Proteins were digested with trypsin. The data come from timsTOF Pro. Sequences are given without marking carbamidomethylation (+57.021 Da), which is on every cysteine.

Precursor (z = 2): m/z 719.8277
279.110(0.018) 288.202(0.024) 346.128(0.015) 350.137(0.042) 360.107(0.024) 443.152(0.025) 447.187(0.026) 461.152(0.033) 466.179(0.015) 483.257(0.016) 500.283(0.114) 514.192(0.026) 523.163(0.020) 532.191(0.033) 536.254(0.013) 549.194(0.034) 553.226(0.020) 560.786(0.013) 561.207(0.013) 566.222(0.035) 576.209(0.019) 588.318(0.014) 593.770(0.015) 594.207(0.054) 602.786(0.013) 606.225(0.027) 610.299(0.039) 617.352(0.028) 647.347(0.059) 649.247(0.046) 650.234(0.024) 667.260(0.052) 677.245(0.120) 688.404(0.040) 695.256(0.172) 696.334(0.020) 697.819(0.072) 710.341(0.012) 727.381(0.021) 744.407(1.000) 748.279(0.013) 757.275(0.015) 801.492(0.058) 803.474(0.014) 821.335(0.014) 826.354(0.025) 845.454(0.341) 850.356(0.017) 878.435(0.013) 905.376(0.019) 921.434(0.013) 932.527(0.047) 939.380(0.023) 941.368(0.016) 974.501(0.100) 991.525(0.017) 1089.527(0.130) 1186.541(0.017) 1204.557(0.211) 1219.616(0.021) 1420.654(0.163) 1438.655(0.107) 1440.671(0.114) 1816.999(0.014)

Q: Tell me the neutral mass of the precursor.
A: 1437.641 Da, from (m/z − 1.00728) × 2.

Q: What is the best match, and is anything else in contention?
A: AYDDETPFPDLR (confidence 0.99)

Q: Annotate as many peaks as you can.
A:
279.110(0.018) [?] 288.202(0.024) [y2] 346.128(0.015) [int(DET)] 350.137(0.042) [b3] 360.107(0.024) [int(DDE)] 443.152(0.025) [?] 447.187(0.026) [?] 461.152(0.033) [int(DDET)] 466.179(0.015) [?] 483.257(0.016) [y4-17] 500.283(0.114) [y4] 514.192(0.026) [?] 523.163(0.020) [?] 532.191(0.033) [?] 536.254(0.013) [y9-18^2] 549.194(0.034) [?] 553.226(0.020) [?] 560.786(0.013) [?] 561.207(0.013) [?] 566.222(0.035) [?] 576.209(0.019) [?] 588.318(0.014) [?] 593.770(0.015) [y10-18^2] 594.207(0.054) [b5] 602.786(0.013) [y10^2] 606.225(0.027) [?] 610.299(0.039) [?] 617.352(0.028) [?] 647.347(0.059) [y5] 649.247(0.046) [?] 650.234(0.024) [?] 667.260(0.052) [a6] 677.245(0.120) [b6-18] 688.404(0.040) [?] 695.256(0.172) [b6] 696.334(0.020) [?] 697.819(0.072) [?] 710.341(0.012) [?] 727.381(0.021) [y6-17] 744.407(1.000) [y6] 748.279(0.013) [?] 757.275(0.015) [?] 801.492(0.058) [?] 803.474(0.014) [?] 821.335(0.014) [?] 826.354(0.025) [?] 845.454(0.341) [y7] 850.356(0.017) [?] 878.435(0.013) [?] 905.376(0.019) [?] 921.434(0.013) [?] 932.527(0.047) [?] 939.380(0.023) [b8] 941.368(0.016) [?] 974.501(0.100) [y8] 991.525(0.017) [?] 1089.527(0.130) [y9] 1186.541(0.017) [y10-18] 1204.557(0.211) [y10] 1219.616(0.021) [?] 1420.654(0.163) [?] 1438.655(0.107) [precursor] 1440.671(0.114) [?] 1816.999(0.014) [?]

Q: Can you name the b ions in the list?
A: b3, b5, b6 and b8.

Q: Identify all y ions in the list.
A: y2, y4, y5, y6, y7, y8, y9 and y10.